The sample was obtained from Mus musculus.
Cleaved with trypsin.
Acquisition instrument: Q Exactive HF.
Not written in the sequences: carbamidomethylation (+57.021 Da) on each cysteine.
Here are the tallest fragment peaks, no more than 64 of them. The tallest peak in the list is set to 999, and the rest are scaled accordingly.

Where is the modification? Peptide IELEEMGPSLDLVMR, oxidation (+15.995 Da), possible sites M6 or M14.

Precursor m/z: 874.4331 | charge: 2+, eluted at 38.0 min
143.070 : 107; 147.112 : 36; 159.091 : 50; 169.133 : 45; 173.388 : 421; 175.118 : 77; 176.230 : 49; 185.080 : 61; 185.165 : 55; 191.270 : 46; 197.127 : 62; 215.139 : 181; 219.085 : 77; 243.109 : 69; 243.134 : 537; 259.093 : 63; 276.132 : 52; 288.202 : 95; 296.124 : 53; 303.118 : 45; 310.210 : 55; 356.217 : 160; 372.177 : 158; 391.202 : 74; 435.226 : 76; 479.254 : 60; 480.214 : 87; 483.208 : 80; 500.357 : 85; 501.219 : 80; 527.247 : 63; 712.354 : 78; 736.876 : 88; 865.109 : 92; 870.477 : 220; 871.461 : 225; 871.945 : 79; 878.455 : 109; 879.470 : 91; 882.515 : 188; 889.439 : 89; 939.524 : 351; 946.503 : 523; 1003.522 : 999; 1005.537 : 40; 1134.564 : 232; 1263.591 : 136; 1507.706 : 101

Placement on M14 fits y8 at 946.503 and y9 at 1003.522; placement on M6 does not. Modification site M14, peptide IELEEMGPSLDLVM[Oxidation]R.

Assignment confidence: confident, 99%
Fragment ions:
m/z 175.118: y1
m/z 215.139: a2
m/z 243.134: b2
m/z 259.093: internal-EE
m/z 356.217: b3
m/z 372.177: internal-ELE
m/z 501.219: internal-ELEE
m/z 939.524: y9-CH4SO
m/z 946.503: y8
m/z 1003.522: y9
m/z 1134.564: y10